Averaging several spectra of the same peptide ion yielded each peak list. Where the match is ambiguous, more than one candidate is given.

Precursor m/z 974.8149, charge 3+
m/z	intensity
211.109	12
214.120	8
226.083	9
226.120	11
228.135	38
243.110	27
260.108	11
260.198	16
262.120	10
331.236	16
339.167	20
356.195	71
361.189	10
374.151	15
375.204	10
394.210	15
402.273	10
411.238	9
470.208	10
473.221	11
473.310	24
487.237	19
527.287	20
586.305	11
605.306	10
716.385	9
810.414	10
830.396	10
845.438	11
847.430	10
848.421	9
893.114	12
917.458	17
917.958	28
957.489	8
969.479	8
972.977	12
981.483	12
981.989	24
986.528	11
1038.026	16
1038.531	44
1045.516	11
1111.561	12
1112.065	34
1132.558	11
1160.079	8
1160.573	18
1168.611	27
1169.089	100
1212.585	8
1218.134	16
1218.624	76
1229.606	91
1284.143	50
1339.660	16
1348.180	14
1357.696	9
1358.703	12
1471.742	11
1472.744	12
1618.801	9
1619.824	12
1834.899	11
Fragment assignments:
b2-NH3 211.109
int. VN 214.120
b2 228.135
int. NQ 243.110
int. QM 260.108
y2 260.198
int. NF 262.120
y3 331.236
b3-NH3 339.167
b3 356.195
int. VNF 361.189
int. NQM 374.151
int. NFL 375.204
y4 402.273
b4-NH3 470.208
int. NQMV 473.221
y5 473.310
b4 487.237
b5 586.305
y7 716.385
y15^2 810.414
b7-NH3 830.396
y8 845.438
b7 847.430
b7 13C 848.421
y17^2 917.958
y9-NH3 957.489
y18-H2O^2 972.977
y18^2 981.989
y19^2 1038.531
y10 1045.516
y20^2 1112.065
y11 1132.558
y21-H2O^2 1160.079
y21-NH3^2 1160.573
y21^2 1169.089
y12-NH3 1212.585
y22^2 1218.624
y12 1229.606
y23^2 1284.143
y13-H2O 1339.660
y24^2 1348.180
y13 1357.696
y13 13C 1358.703
y14 1472.744
y15 1619.824
y17 1834.899
Putative peptide: LNQMVNFLQSQFN[+0.9840]KPSAEEQDAAALK (prob. 80%); else LNQMVN[+0.9840]FLQSQFNKPSAEEQDAAALK (prob. 20%)
Protein's organism: Escherichia coli

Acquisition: Organism of origin: Escherichia coli. Fragmentation was carried out by HCD.